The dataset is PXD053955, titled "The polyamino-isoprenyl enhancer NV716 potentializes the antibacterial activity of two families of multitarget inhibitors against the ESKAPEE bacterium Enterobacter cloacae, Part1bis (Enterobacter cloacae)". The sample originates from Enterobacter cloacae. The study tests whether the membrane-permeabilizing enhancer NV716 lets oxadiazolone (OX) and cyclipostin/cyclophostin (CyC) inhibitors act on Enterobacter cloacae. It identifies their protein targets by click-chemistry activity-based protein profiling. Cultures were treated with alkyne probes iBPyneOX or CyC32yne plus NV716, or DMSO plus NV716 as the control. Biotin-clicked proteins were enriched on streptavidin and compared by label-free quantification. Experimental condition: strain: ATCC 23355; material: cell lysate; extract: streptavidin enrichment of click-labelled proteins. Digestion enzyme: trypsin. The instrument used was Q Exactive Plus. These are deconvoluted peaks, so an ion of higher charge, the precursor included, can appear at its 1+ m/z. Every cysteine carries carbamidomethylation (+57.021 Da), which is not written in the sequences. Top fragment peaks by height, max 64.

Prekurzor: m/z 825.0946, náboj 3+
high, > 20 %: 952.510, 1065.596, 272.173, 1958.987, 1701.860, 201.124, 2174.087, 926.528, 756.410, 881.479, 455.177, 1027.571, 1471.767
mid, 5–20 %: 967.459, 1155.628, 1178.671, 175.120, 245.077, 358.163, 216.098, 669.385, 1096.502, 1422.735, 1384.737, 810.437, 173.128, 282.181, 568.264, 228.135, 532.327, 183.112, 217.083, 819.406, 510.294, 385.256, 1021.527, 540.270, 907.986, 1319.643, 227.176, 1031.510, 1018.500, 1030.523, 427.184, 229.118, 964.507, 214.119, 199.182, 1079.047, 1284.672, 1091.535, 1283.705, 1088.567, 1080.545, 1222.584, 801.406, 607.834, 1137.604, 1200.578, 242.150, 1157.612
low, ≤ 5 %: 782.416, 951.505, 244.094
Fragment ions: y(1)+ 175.12; y(2)+ 272.17; y(3)+ 385.26; y(4)+ 532.33; y(5)+ 669.39; y(6)+ 756.41; y(8)+ 926.53; y(9)+ 1027.57; y(10)+ 1155.63; y(12)+ 1384.74; y(13)+ 1471.77; y(15)+ 1701.86; y(16)++ 907.99; y(18)+ 1958.99; y(19)++ 1030.52; y(20)+ 2174.09; b(2)+ 201.12; y(19)-H2O++ 1021.53; y(20)-NH3++ 1079.05; b(2)-H2O+ 183.11; b(3)-H2O+ 282.18; a(2)+ 173.13; internal-VN 214.12; internal-NT 216.10; internal-ES 217.08
Assignment: LSVNTGSLTESTQQTGLSHFIPR
Probability: 0.99
Monoisotopic mass: 2472.2609 Da
Backbone bonds with an ion: 17 of 22
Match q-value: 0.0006
Order taken from the database: L1-S2, G6-S7, T9-E10, T12-Q13, G16-L17